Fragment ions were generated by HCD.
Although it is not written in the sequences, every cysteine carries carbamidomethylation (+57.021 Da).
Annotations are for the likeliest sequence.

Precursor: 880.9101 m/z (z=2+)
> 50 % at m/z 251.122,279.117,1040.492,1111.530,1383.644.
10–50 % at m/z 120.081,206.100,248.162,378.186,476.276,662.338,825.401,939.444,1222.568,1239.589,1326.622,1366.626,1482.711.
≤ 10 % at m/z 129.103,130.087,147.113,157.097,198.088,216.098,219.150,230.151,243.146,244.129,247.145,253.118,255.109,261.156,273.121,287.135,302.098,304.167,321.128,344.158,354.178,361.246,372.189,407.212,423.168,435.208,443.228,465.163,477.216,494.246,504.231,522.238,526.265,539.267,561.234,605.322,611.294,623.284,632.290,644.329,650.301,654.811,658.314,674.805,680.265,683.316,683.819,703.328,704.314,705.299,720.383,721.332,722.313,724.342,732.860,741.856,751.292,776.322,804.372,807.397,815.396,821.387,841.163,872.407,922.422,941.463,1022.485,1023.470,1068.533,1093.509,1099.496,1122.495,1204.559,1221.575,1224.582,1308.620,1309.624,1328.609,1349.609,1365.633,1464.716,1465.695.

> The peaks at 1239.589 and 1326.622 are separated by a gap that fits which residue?
The peaks are 87.033 apart, matching serine (S) with residue mass 87.032.

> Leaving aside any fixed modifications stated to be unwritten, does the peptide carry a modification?
Nope.

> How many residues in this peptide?
A total of 16 residues.

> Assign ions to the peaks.
147.113 (y1 +K); 248.162 (y2 +T); 361.246 (y3 +L); 476.276 (y4 +D); 605.322 (y5 +E); 662.338 (y6 +G); 825.401 (y7 +Y); 939.444 (y8 +N); 1040.492 (y9 +T); 1111.530 (y10 +A); 1239.589 (y11 +Q); 1326.622 (y12 +S); 1383.644 (y13 +G); 1482.711 (y14 +V); 741.856 (y14++); 815.396 (y15++ +F); 279.117 (b2 +MF); 378.186 (b3 +V); 435.208 (b4 +G); 522.238 (b5 +S); 650.301 (b6 +Q); 721.332 (b7 +A); 1099.496 (b10 +TNY); 129.103 (y1-H2O); 130.087 (y1-NH3); 230.151 (y2-H2O); 644.329 (y6-H2O); 807.397 (y7-H2O); 922.422 (y8-NH3); 1022.485 (y9-H2O); 1023.470 (y9-NH3); 1221.575 (y11-H2O); 1222.568 (y11-NH3); 611.294 (y11-H2O++); 1308.620 (y12-H2O); 654.811 (y12-H2O++); 1365.633 (y13-H2O); 1366.626 (y13-NH3); 683.316 (y13-H2O++); 1465.695 (y14-NH3); 732.860 (y14-H2O++); 504.231 (b5-H2O); 632.290 (b6-H2O); 703.328 (b7-H2O); 704.314 (b7-NH3); 804.372 (b8-H2O); 251.122 (a2); 407.212 (a4); 494.246 (a5); 872.407 (precursor-NH3++); 157.097 (int VG); 198.088 (int SQ-H2O); 216.098 (int SQ); 219.150 (int FV-CO); 244.129 (int VGS); 247.145 (int FV); 255.109 (int GSQ-H2O); 273.121 (int GSQ); 287.135 (int SQA); 302.098 (int GED); 304.167 (int FVG); 344.158 (int GSQA); 372.189 (int VGSQ); 465.163 (int YGED); 120.081 (imm. F); 1309.624 (y12-H2O 13C)

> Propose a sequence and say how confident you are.
MFVGSQATNYGEDLTK - confident, 99%

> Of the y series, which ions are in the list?
y1, y2, y3, y4, y5, y6, y7, y8, y9, y10, y11, y12, y13, y14 and y15.

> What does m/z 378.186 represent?
At m/z 378.186 the ion is b3, which denotes the first 3 residues (MFV), charge 1+.

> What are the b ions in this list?
b2, b3, b4, b5, b6, b7 and b10.

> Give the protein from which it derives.
Reticulocalbin-1 (RCN1, Q15293), residues 311 to 326.